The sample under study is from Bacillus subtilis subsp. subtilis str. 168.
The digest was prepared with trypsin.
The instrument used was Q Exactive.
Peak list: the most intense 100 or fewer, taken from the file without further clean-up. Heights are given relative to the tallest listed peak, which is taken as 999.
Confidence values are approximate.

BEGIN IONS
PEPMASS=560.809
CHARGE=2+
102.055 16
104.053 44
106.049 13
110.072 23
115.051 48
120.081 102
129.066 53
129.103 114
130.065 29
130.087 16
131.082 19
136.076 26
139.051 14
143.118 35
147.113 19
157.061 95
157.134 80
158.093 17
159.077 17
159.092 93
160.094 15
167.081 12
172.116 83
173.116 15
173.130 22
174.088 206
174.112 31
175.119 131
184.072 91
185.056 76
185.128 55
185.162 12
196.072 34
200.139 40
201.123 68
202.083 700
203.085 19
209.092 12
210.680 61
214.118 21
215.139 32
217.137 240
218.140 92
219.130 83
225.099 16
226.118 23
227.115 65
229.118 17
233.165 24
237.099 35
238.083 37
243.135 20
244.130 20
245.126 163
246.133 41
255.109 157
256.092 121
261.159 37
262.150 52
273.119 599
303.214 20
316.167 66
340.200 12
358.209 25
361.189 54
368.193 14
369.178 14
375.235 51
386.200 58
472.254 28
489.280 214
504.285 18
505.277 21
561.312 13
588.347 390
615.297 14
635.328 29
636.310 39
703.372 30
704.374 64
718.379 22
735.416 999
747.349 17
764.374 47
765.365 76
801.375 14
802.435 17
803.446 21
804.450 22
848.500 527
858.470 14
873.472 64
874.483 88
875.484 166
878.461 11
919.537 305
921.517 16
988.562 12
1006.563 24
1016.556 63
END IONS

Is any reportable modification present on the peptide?
No reportable modification.

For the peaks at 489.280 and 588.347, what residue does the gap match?
The match is valine (V): gap 99.067, residue mass 99.068.

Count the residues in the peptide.
It contains 10 residues.

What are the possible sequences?
NSAIFVNISR (confident, 99%)

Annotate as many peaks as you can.
  120.081 F immonium
  131.082 internal SA-CO
  157.134 internal AI-CO
  158.093 y1-NH3
  159.077 internal SA
  173.130 internal IS-CO
  174.088 a2
  175.119 y1
  184.072 b2-H2O
  185.056 b2-NH3
  185.128 internal AI
  201.123 internal IS
  202.083 b2
  203.085 b2 isotope
  214.118 internal VN
  233.165 internal IF-CO
  245.126 a3
  255.109 b3-H2O
  256.092 b3-NH3
  261.159 internal IF
  262.150 y2
  273.119 b3
  358.209 y3-NH3
  361.189 internal FVN
  368.193 b4-H2O
  369.178 b4-NH3
  375.235 y3
  386.200 b4
  472.254 y4-NH3
  489.280 y4
  588.347 y5
  735.416 y6
  848.500 y7
  919.537 y8
  988.562 y9-H2O
  1006.563 y9